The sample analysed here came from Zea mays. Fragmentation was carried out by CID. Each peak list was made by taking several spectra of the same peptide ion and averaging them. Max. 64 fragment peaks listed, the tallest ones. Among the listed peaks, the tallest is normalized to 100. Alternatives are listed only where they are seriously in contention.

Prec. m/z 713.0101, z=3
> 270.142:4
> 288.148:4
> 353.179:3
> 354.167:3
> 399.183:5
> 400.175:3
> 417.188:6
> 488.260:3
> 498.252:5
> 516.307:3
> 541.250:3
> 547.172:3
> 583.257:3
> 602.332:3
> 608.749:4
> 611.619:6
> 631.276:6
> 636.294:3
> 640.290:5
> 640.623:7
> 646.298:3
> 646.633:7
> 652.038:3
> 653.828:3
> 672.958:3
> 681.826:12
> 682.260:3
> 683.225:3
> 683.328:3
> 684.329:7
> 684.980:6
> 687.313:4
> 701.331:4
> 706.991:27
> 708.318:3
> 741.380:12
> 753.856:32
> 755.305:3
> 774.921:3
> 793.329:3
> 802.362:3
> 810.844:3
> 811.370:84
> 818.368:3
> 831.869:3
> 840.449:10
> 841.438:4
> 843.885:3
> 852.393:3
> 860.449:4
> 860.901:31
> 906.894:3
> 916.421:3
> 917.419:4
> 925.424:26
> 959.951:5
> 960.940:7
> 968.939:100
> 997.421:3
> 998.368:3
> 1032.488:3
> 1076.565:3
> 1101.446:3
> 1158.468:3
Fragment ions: 270.142: b(3)-H2O, 288.148: b(3), 399.183: b(4)-H2O, 417.188: b(4), 498.252: b(5)-H2O, 631.276: b(6), 640.290: b(13)-H2O^2+, 646.298: y(18)^3+, 646.633: y(18)^3+ isotope, 681.826: y(12)^2+, 706.991: p-H2O^3+, 741.380: y(6), 753.856: y(14)^2+, 802.362: b(16)-NH3^2+, 810.844: b(16)^2+, 811.370: y(15)^2+, 840.449: y(7), 841.438: y(7) isotope, 852.393: y(16)-NH3^2+, 860.901: y(16)^2+, 916.421: y(17)-H2O^2+, 925.424: y(17)^2+, 959.951: y(18)-H2O^2+, 968.939: y(18)^2+, 1076.565: y(9)
Match: SLSEVDGSGNDHVVHSQLEK [very high]
Elemental formula: C88H141N27O35
Theoretical neutral mass: 2136.0083 Da
Backbone bonds with an ion: 10 of 19